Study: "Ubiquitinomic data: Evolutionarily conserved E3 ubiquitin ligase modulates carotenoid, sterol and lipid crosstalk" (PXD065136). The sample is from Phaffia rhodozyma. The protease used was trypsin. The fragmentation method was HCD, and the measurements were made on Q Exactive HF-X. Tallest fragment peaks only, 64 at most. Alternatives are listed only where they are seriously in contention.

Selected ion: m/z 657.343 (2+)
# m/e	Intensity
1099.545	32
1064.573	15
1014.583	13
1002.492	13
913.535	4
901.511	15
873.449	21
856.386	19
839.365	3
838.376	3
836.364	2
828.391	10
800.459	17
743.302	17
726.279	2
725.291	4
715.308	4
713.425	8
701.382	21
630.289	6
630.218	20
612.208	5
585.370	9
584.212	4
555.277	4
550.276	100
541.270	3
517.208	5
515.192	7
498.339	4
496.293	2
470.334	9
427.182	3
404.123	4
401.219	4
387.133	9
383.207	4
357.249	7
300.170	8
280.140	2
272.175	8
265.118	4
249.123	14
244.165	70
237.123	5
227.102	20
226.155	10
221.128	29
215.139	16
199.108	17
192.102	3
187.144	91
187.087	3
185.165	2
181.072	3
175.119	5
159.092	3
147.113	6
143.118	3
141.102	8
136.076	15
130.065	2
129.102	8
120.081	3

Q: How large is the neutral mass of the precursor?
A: The expression (m/z − 1.00728) × 2 evaluates to 1312.671 Da.

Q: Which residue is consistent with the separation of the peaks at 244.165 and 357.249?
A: A gap of 113.084 fits leucine or isoleucine (L/I), residue mass 113.084.

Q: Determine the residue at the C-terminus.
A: Residue: lysine (K).

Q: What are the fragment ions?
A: y1 at 147.113, y2 at 244.165, y3 at 357.249, y4 at 470.334, y6 at 713.425, y7 at 873.449, y8 at 1002.492, y9 at 1099.545, y9^2 at 550.276, b2 at 215.139, y1-18 at 129.102, y2-18 at 226.155, y9-18^2 at 541.270, a2 at 187.144, int PE-28 at 199.108, int PE at 227.102, int PEC[Carbamidomethyl] at 387.133, int C[Carbamidomethyl]QD at 404.123, int PEC[Carbamidomethyl]Q at 515.192, int C[Carbamidomethyl]QDL at 517.208, int PEC[Carbamidomethyl]QD at 630.218, int PEC[Carbamidomethyl]QDL at 743.302

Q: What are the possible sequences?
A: TIPEC[Carbamidomethyl]QDLLPK
Est. probability: 0.99

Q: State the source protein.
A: Citrate synthase (CIT1, A0A1C9UKZ3), residues 94 to 104 (not unique: other genes encoding it, 1).

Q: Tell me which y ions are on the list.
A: y1, y2, y3, y4, y6, y7, y8 and y9.